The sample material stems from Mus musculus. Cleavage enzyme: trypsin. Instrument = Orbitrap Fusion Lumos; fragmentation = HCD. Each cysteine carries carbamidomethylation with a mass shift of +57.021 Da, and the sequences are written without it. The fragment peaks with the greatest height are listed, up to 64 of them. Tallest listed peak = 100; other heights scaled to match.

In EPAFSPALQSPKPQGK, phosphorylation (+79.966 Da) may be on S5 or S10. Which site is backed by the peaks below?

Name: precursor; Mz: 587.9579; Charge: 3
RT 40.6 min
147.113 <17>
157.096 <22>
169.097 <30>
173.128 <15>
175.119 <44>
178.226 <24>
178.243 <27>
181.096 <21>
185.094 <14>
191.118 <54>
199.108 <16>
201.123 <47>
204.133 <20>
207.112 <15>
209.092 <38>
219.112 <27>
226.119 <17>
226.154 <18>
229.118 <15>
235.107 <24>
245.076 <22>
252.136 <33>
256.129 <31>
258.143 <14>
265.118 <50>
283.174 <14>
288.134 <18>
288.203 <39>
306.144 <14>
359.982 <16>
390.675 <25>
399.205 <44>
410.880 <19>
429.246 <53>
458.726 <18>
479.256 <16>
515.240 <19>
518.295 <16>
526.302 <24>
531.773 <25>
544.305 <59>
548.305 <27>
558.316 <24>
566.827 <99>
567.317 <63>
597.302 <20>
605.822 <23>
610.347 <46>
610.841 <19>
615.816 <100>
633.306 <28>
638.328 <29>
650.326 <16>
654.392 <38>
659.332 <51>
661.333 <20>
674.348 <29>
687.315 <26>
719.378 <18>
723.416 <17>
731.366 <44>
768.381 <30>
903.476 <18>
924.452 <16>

S10 fits y9^2+ at 531.773 and y11^2+ at 615.816; the alternative, S5, fails to. The site is S10, that is, EPAFSPALQS[Phospho]PKPQGK.

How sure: high, 99%
Ions assigned:
147.113	y1 +K
204.133	y2 +G
429.246	y4 +PQ
654.392	y6 +PK
531.773	y9^2+ +LQS[Phospho]
615.816	y11^2+ +PA
659.332	y12^2+ +S
768.381	y14^2+ +AF
723.416	y7-H3PO4
518.295	y10-H3PO4^2+
566.827	y11-H3PO4^2+
610.347	y12-H3PO4^2+
650.326	y12-H2O^2+
209.092	b2-H2O
924.452	b9-NH3
199.108	a2
256.129	internal SPA
288.134	internal AFS-H2O
306.144	internal AFS